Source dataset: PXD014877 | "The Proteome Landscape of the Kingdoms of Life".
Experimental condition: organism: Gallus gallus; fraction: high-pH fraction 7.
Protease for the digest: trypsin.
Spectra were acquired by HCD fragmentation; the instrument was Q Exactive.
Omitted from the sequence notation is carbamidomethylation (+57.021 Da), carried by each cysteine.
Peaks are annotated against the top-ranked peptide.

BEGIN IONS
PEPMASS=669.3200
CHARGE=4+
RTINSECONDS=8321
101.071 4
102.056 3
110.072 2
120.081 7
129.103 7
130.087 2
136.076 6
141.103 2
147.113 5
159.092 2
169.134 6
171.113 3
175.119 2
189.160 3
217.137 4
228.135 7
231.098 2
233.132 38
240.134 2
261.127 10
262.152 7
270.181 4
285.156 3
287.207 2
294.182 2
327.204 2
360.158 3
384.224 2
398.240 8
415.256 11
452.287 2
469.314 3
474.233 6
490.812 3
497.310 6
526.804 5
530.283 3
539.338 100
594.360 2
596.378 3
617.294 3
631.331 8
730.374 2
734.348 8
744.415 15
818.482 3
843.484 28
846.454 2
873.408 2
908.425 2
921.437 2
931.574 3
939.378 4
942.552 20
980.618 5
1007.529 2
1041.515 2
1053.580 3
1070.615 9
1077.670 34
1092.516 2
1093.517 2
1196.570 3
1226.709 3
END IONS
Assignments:
  734.348 y6
  120.081 imm(F)
  262.152 y2
  136.076 imm(Y)
  474.233 y4
  1196.570 y10
  617.294 b5
  102.056 imm(E)
  175.119 y1
  921.437 b15^2
  327.204 a3
  110.072 imm(H)
  730.374 b6
  240.134 b2-H2O
  908.425 y15^2
  1092.516 b18-NH3^2
Suggested sequence: KEPFDLEAFYTHPHEVPYPDSR (probable, 90%)
Modified residues: none
Chemical formula: C124H172N30O37
Monoisotopic mass: 2673.2500 Da
Mass error: +0.3 ppm
Intensity explained: 13%
Cleavages seen: 9 of 21
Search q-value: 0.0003
Precursor neutral mass: 2673.251 Da